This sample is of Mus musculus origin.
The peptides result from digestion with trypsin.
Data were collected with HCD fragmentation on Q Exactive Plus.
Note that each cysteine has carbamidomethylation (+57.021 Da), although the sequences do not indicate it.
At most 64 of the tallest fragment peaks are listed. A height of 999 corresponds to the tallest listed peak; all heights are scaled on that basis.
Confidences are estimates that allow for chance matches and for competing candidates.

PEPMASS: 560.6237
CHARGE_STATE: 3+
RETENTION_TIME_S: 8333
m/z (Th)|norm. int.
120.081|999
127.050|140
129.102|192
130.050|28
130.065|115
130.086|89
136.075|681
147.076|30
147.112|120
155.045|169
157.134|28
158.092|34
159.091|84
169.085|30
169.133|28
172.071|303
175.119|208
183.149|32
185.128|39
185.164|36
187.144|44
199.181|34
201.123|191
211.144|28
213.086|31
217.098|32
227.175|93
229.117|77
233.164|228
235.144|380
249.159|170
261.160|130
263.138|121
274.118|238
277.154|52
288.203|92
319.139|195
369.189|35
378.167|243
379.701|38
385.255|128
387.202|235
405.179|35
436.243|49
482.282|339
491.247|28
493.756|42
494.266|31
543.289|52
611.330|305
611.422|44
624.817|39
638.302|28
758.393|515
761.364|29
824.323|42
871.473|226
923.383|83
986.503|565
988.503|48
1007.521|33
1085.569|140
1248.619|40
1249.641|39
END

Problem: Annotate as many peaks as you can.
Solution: 175.119 y1; 288.203 y2; 482.282 y4; 611.330 y5; 758.393 y6; 379.701 y6++; 871.473 y7; 436.243 y7++; 986.503 y8; 493.756 y8++; 1085.569 y9; 543.289 y9++; 1248.619 y10; 624.817 y10++; 172.071 b2; 319.139 b3; 158.092 y1-NH3; 155.045 b2-NH3; 201.123 internal DI-CO; 229.117 internal DI; 233.164 internal FI-CO; 235.144 internal YV-CO; 249.159 internal IY-CO; 261.160 internal FI; 263.138 internal YV; 277.154 internal IY; 378.167 internal YVD; 491.247 internal IYVD; 120.081 immonium F; 136.075 immonium Y

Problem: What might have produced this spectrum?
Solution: GNFIYVDIFEGHLR
Certainty: firm

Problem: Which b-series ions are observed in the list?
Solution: b2 and b3.

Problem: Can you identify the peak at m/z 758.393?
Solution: It is y6 at m/z 758.393: the last 6 residues (FEGHLR), charge 1+.

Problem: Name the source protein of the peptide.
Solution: Chondroitin sulfate proteoglycan 4 (Cspg4, Q8VHY0), residues 249 to 262.